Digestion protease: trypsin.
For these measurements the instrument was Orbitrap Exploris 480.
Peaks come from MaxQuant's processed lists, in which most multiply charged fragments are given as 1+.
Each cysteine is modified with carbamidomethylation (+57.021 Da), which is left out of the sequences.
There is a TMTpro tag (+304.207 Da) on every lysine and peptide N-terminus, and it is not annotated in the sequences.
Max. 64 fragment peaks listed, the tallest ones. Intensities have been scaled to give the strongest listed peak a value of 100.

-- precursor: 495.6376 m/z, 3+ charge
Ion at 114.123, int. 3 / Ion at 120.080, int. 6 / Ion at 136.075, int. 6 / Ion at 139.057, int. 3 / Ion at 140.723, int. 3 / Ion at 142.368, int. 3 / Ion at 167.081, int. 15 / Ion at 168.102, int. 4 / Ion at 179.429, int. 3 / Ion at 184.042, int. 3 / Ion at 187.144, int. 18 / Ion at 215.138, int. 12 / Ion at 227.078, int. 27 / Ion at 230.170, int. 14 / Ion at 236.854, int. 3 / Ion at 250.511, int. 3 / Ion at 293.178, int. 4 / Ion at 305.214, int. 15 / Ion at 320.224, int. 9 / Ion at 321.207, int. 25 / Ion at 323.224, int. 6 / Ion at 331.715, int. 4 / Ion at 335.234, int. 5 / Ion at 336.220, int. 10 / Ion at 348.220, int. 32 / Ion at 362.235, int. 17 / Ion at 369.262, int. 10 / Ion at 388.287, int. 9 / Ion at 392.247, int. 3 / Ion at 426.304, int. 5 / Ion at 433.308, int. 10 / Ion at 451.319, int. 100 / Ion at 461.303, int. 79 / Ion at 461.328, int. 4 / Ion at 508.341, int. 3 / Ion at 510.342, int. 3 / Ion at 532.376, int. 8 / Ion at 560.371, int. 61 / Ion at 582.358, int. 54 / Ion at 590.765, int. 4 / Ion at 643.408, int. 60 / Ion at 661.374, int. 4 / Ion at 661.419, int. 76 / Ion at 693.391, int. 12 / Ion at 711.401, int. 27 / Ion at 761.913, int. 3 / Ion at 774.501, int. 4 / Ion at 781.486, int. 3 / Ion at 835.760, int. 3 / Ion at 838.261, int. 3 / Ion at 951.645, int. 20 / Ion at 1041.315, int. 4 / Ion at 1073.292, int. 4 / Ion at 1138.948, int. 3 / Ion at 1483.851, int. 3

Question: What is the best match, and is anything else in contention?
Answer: GVVTIEMK (99%)

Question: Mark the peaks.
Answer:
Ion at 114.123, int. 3 [none] / Ion at 120.080, int. 6 [none] / Ion at 136.075, int. 6 [none] / Ion at 139.057, int. 3 [none] / Ion at 140.723, int. 3 [none] / Ion at 142.368, int. 3 [none] / Ion at 167.081, int. 15 [none] / Ion at 168.102, int. 4 [none] / Ion at 179.429, int. 3 [none] / Ion at 184.042, int. 3 [none] / Ion at 187.144, int. 18 [int. TI-CO] / Ion at 215.138, int. 12 [int. TI] / Ion at 227.078, int. 27 [none] / Ion at 230.170, int. 14 [none] / Ion at 236.854, int. 3 [none] / Ion at 250.511, int. 3 [none] / Ion at 293.178, int. 4 [none] / Ion at 305.214, int. 15 [cleaved tag] / Ion at 320.224, int. 9 [none] / Ion at 321.207, int. 25 [none] / Ion at 323.224, int. 6 [none] / Ion at 331.715, int. 4 [none] / Ion at 335.234, int. 5 [none] / Ion at 336.220, int. 10 [none] / Ion at 348.220, int. 32 [none] / Ion at 362.235, int. 17 [b1] / Ion at 369.262, int. 10 [none] / Ion at 388.287, int. 9 [none] / Ion at 392.247, int. 3 [none] / Ion at 426.304, int. 5 [none] / Ion at 433.308, int. 10 [a2] / Ion at 451.319, int. 100 [y1] / Ion at 461.303, int. 79 [b2] / Ion at 461.328, int. 4 [none] / Ion at 508.341, int. 3 [none] / Ion at 510.342, int. 3 [none] / Ion at 532.376, int. 8 [a3] / Ion at 560.371, int. 61 [b3] / Ion at 582.358, int. 54 [y2] / Ion at 590.765, int. 4 [none] / Ion at 643.408, int. 60 [b4-H2O] / Ion at 661.374, int. 4 [none] / Ion at 661.419, int. 76 [b4] / Ion at 693.391, int. 12 [y3-H2O] / Ion at 711.401, int. 27 [y3] / Ion at 761.913, int. 3 [none] / Ion at 774.501, int. 4 [b5] / Ion at 781.486, int. 3 [none] / Ion at 835.760, int. 3 [none] / Ion at 838.261, int. 3 [none] / Ion at 951.645, int. 20 [none] / Ion at 1041.315, int. 4 [none] / Ion at 1073.292, int. 4 [none] / Ion at 1138.948, int. 3 [none] / Ion at 1483.851, int. 3 [none]

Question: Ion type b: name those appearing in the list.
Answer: b1, b2, b3, b4 and b5.

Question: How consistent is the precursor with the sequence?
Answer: The calculated m/z is 495.6383, so the error is -1.3 ppm.